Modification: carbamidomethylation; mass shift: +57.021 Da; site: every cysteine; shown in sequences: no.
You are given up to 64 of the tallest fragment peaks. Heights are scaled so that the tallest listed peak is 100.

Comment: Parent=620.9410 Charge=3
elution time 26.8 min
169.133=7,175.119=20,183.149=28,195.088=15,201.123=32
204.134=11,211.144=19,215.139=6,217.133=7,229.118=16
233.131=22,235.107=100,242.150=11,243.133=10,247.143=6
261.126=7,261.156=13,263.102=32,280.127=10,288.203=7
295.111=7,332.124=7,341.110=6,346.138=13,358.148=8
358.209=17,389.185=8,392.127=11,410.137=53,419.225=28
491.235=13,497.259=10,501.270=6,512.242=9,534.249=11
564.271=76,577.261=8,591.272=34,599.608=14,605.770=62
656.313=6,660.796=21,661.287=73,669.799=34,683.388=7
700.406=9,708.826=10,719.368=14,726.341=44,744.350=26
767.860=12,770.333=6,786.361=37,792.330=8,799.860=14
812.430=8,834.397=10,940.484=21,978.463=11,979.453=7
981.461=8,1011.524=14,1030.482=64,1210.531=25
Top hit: DFM[Oxidation]IQGGDFDKGN[Deamidated]GTGGK 99%
Mods: oxidation on M3 and deamidation on N13
Elemental formula: C78H117N21O30S
Error: +0.8 ppm
Peak annotations:
y2	204.134
y3	261.156
y5	419.225
y6	534.249
y7	591.272
y8	719.368
y9	834.397
y10	981.461
y10 2+	491.235
y12 2+	577.261
y13	1210.531
y13 2+	605.770
y14 2+	669.799
y15 2+	726.341
y16 2+	799.860
b2	263.102
b3	410.137
y14-H2O 2+	660.796
y14-NH3 2+	661.287
y16-CH4SO 2+	767.860
b3-CH4SO	346.138
b3-H2O	392.127
a2	235.107
precursor-CH4SO 3+	599.608
internal M[Oxidation]I-CO	233.131
internal IQ	242.150
internal M[Oxidation]I	261.126
internal FM[Oxidation]	295.111
internal M[Oxidation]IQ	389.185

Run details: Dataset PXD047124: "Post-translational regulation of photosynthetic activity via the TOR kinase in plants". The sample originates from Nicotiana benthamiana. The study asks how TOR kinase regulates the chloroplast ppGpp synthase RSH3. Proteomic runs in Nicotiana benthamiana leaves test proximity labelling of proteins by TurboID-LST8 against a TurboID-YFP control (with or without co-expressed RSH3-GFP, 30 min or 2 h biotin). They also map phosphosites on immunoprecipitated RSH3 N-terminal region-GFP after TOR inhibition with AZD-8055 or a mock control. Conditions of this sample: material: leaf; treatment: biotin labelling; time: 2 h; extract: streptavidin enrichment of biotinylated proteins. The enzyme used for digestion was trypsin. Acquisition details: instrument Q Exactive, fragmentation HCD.